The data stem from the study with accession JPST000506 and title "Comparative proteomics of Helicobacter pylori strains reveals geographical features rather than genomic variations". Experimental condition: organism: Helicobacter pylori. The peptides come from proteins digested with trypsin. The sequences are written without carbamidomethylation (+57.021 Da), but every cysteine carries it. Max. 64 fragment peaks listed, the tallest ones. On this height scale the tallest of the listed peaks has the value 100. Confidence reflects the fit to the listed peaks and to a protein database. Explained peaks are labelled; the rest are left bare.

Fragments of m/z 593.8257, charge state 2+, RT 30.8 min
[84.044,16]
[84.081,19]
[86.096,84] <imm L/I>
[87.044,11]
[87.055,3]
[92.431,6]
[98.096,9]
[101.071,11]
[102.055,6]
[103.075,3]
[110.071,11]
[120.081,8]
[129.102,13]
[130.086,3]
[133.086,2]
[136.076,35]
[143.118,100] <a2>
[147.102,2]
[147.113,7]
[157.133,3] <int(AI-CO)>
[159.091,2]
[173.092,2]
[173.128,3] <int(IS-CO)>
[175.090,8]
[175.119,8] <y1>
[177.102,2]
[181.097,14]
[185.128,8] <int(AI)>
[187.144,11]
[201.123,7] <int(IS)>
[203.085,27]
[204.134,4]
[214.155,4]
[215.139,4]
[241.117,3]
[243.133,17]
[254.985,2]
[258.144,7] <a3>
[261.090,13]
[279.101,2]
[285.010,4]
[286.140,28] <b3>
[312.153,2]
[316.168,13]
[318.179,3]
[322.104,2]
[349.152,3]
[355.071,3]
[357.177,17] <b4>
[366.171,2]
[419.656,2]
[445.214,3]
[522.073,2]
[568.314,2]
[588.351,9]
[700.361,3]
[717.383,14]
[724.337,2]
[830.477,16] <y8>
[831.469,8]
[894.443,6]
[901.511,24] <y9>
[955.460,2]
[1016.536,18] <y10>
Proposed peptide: GIDAPISSSAIR (likely, 80%); or GIDAIPSSSAIR (unlikely, 10%)
Two adjacent residues could be the other way round.
Observed mass: 1185.637 Da